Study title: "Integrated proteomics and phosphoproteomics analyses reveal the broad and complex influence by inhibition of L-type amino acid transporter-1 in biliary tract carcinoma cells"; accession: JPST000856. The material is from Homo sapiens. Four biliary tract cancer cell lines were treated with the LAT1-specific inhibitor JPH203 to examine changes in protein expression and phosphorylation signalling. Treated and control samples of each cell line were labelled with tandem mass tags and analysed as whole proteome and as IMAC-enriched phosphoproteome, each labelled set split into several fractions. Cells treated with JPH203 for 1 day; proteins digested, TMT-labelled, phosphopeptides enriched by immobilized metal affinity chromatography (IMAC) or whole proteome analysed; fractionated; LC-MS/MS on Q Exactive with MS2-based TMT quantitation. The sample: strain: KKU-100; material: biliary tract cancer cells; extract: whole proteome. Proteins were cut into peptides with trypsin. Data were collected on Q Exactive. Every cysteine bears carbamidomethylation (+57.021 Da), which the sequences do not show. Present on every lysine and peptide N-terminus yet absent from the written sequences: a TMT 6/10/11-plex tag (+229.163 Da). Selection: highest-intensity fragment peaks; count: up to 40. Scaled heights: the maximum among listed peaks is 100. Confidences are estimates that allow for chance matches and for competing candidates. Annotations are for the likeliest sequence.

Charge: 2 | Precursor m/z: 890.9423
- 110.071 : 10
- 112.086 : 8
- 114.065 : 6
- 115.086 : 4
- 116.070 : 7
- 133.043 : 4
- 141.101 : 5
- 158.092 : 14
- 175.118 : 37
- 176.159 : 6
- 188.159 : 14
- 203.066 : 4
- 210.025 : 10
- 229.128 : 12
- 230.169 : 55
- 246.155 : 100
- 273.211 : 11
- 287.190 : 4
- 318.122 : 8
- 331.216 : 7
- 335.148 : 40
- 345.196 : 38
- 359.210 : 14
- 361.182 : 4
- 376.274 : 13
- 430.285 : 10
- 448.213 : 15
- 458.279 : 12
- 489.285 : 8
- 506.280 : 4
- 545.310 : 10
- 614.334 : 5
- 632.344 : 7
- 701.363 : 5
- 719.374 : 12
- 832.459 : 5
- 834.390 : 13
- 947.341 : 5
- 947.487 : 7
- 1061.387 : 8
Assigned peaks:
ion	m/z
y1	175.118
y2	246.155
y3	361.182
y4	448.213
y8	834.390
b1	345.196
b2	458.279
b3	545.310
b4	632.344
b5	719.374
b6	832.459
b7	947.487
y1-17	158.092
y2-17	229.128
b4-18	614.334
b5-18	701.363
a2	430.285
int. N[+0.9840]S	203.066
Imm-R-17	112.086
cleaved tag	230.169
Peptide matches:
#1 DISSSLN[+0.9840]SLADSN[+0.9840]AR	99%
Molecular formula: C69[13C]4H122N19[15N]O31
Precursor error: +0.6 ppm
Taxon: Homo sapiens
Neutral mass: 1779.870 Da
Residues whose order the peaks leave open: S8-D11